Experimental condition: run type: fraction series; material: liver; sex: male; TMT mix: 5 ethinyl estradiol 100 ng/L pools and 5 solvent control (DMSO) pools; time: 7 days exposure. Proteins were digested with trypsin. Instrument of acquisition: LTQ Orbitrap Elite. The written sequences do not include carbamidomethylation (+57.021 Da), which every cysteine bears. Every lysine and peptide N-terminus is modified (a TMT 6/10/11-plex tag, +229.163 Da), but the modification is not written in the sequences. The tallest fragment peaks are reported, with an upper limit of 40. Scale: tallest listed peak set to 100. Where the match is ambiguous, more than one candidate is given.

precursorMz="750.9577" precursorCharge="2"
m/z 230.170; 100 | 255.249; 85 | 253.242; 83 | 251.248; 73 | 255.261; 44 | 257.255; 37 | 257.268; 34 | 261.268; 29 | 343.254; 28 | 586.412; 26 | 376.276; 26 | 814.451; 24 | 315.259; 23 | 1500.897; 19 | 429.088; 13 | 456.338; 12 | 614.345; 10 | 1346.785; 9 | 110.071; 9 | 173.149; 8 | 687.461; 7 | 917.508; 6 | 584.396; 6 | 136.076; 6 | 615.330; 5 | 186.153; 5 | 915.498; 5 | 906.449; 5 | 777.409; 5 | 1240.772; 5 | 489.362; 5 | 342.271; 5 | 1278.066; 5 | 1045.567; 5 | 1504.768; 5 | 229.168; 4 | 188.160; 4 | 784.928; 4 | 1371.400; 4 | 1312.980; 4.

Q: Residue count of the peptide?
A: It contains 9 residues.

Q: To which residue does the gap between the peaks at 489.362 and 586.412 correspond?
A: The gap amounts to 97.050; the matching residue is proline (P) at residue mass 97.053.

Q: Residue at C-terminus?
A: K, that is, lysine.

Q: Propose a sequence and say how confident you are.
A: ILQDDTPIK (0.99)

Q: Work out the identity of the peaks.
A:
  376.28 y1
  489.36 y2
  586.41 y3
  687.46 y4
  917.51 y6
  1045.57 y7
  343.25 b1
  456.34 b2
  584.40 b3
  814.45 b5
  915.50 b6
  315.26 a1
  1500.90 precursor
  230.17 tag ion

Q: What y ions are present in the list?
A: y1, y2, y3, y4, y6 and y7.

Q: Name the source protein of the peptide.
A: UV excision repair protein RAD23 (A0A3Q2DCG1), residues 52 to 60.